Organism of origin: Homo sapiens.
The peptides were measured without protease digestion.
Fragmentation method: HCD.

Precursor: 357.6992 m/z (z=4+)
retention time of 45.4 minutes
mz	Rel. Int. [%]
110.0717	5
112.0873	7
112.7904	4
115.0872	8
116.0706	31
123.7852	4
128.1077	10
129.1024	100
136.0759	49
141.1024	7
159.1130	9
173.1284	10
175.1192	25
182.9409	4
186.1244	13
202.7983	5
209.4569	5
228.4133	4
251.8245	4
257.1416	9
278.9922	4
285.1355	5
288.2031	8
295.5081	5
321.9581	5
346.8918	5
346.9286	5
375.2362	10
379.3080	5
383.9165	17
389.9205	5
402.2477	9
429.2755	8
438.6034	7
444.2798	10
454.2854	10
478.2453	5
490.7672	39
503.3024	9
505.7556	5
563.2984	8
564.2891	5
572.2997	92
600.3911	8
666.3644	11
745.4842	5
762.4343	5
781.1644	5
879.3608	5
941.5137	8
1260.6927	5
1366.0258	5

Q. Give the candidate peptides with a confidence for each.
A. VGKYGTRYGASLR (prob. 0.99)

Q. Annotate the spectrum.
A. 112.0873 = imm R-NH3, 129.1024 = a2, 136.0759 = imm Y, 175.1192 = y1, 186.1244 = int. GK, 288.2031 = y2, 375.2362 = y3, 478.2453 = int. YGTR, 490.7672 = y9^2, 503.3024 = y5, 563.2984 = y10-H2O^2, 572.2997 = y10^2, 666.3644 = y6, 762.4343 = b7

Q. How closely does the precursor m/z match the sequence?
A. The calculated value is m/z 357.6993, and the resulting error is -0.3 ppm.